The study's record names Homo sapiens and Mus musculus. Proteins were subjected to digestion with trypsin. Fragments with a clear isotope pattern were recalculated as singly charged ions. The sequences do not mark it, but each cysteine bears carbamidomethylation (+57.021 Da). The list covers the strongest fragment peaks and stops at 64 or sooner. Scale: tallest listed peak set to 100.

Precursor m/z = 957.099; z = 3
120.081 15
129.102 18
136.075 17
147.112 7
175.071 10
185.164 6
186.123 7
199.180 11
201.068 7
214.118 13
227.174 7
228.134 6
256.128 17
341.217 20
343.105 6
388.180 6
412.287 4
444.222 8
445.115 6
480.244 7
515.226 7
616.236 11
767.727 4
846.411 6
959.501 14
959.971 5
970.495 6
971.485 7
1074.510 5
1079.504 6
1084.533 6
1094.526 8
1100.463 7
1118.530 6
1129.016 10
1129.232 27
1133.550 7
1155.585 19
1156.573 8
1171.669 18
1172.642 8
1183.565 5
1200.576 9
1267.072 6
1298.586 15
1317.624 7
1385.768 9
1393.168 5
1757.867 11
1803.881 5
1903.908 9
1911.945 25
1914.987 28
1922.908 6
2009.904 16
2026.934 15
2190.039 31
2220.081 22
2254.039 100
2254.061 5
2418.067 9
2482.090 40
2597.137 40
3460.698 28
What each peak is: none
Call: unidentified